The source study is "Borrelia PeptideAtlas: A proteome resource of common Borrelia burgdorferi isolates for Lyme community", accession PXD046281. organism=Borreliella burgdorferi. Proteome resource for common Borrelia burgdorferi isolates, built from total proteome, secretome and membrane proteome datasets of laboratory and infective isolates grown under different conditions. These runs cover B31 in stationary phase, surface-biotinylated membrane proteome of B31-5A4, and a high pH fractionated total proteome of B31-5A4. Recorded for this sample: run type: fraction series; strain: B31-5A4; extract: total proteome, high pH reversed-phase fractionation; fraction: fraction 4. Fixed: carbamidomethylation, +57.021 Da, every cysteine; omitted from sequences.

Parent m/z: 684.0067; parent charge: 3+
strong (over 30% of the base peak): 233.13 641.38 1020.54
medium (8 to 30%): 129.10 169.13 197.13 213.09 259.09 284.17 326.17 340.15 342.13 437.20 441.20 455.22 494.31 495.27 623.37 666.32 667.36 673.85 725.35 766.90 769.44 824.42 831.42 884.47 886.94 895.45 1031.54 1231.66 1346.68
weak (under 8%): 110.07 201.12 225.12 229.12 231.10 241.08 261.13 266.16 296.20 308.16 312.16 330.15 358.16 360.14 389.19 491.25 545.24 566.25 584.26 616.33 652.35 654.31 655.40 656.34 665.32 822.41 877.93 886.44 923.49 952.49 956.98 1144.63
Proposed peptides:
  M[Oxidation]LQESVDSLFDNSHKRK - near certain
Matched intensity: 30%; Order not shown by the fragments: M1-L2, S5-V6, S13-K17
Marked peaks: 110.07 is H immonium; 129.10 is y1-H2O; 197.13 is b2-CH4SO; 233.13 is a2; 261.13 is b2; 389.19 is b3; 616.33 is y10++; 655.40 is y5; 673.85 is y11++; 766.90 is y13++; 769.44 is y6; 822.41 is y14-H2O++; 831.42 is y14++; 884.47 is y7; 886.44 is y15-H2O++; 886.94 is y15-NH3++; 895.45 is y15++; 1031.54 is y8; 1144.63 is y9; 1231.66 is y10; 1346.68 is y11